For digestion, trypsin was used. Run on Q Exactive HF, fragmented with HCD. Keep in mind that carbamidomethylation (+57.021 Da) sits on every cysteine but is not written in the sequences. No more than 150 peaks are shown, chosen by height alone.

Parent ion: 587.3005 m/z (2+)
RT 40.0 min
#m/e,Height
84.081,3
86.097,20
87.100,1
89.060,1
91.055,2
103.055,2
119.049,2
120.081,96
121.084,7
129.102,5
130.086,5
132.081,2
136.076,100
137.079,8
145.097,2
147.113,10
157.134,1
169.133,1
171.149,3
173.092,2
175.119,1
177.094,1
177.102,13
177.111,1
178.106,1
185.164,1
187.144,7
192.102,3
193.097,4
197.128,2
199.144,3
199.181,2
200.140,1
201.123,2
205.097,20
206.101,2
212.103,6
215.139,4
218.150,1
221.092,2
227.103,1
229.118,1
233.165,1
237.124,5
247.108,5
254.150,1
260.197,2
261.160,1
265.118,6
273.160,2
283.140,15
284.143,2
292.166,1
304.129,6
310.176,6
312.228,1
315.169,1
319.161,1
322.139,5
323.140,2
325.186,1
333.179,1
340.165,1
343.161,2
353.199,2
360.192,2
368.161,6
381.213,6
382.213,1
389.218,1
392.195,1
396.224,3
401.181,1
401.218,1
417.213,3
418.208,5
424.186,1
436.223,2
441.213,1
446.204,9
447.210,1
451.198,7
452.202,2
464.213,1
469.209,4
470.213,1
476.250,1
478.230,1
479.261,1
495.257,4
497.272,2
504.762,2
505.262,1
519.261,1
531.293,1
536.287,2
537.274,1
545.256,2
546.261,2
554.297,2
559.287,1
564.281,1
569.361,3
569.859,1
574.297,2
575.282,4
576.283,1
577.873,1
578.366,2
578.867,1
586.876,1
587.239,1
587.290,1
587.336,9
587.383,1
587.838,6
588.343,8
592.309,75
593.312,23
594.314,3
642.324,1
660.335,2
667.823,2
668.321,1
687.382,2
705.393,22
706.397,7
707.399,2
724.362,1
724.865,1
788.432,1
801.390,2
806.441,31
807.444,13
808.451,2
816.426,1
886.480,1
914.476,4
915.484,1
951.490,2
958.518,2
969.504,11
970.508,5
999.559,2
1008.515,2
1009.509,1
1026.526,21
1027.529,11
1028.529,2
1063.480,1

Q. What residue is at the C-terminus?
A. Lysine (K)

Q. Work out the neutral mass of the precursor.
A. 1172.586 Da, calculated as (m/z − 1.00728) × 2.

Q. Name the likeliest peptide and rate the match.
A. FGYTLPNAYK
Estimated confidence: 99%

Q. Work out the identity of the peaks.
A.
- imm(K-17), 84.08
- imm(L/I), 86.10
- imm(L/I)+i, 87.10
- imm(F), 120.08
- imm(F)+i, 121.08
- y1-18, 129.10
- y1-17, 130.09
- imm(Y), 136.08
- imm(Y)+i, 137.08
- y1, 147.11
- a2, 177.10
- a2+i, 178.11
- internal TL-28, 187.14
- internal GY-28, 193.10
- internal TL-18, 197.13
- b2, 205.10
- b2+i, 206.10
- internal PN, 212.10
- internal TL, 215.14
- internal GY, 221.09
- internal YT-28, 237.12
- internal YT-18, 247.11
- internal YT, 265.12
- internal PNA, 283.14
- internal PNA+i, 284.14
- y2-18, 292.17
- internal GYT-18, 304.13
- y2, 310.18
- internal GYT, 322.14
- internal GYT+i, 323.14
- internal LPN, 325.19
- a3, 340.17
- y6^2, 353.20
- b3, 368.16
- y3, 381.21
- y3+i, 382.21
- internal LPNA, 396.22
- a4, 441.21
- internal PNAY, 446.20
- internal PNAY+i, 447.21
- b4-18, 451.20
- b4-18+i, 452.20
- b4, 469.21
- b4+i, 470.21
- y8-18^2, 476.25
- y4-17, 478.23
- y4, 495.26
- y9-18^2, 504.76
- y9-18^2+i, 505.26
- b5-18, 564.28
- y5-17, 575.28
- y5-17+i, 576.28
- y5, 592.31
- y5+i, 593.31
- y5+2i, 594.31
- y6, 705.39
- y6+i, 706.40
- y6+2i, 707.40
- y7-18, 788.43
- y7, 806.44
- y7+i, 807.44
- y7+2i, 808.45
- y8-18, 951.49
- y8, 969.50
- y8+i, 970.51
- y9-18, 1008.52
- y9, 1026.53
- y9+i, 1027.53
- y9+2i, 1028.53

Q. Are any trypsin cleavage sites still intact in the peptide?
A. None.